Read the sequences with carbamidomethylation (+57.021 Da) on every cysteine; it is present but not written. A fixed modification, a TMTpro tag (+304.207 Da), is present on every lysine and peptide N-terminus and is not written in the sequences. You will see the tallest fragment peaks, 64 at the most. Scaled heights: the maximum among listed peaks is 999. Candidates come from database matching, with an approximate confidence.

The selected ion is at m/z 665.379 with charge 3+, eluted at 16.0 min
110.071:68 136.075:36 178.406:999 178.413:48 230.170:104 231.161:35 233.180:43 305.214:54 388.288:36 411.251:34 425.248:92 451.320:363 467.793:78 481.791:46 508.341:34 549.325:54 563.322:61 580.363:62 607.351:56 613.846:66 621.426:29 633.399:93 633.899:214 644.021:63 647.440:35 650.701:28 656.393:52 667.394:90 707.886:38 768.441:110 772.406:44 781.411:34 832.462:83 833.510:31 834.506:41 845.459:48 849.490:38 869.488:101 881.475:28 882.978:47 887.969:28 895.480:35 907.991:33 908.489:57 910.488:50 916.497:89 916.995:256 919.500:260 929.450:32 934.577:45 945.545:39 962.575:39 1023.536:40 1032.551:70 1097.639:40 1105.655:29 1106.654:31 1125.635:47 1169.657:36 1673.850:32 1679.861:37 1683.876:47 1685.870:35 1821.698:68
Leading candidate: RYPQIYTTSEK
ID confidence: 0.99
Modified residues: only the fixed ones
Calculated mass: 1993.1130 Da
Backbone bonds with an ion: 8 of 10
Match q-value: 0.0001
Taxon: Homo sapiens
Peaks accounted for:
  451.320 y1
  768.441 y4
  869.488 y5
  425.248 b4++
  667.394 y3
  832.462 b4-NH3
  1032.551 y6
  613.846 b7++
  580.363 y2
  563.322 b6++
  607.351 b2-NH3
  305.214 intact tag
  1125.635 b6
  481.791 b5++
  934.577 a5
  772.406 b10++
  1097.639 a6
  962.575 b5
  945.545 b5-NH3
  707.886 b9++
  849.490 b4
  136.075 imm(Y)
  231.161 b1++

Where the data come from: Species: Homo sapiens. The proteins had been digested by trypsin. The mass spectrometer used was Orbitrap Fusion Lumos, with HCD as the fragmentation method.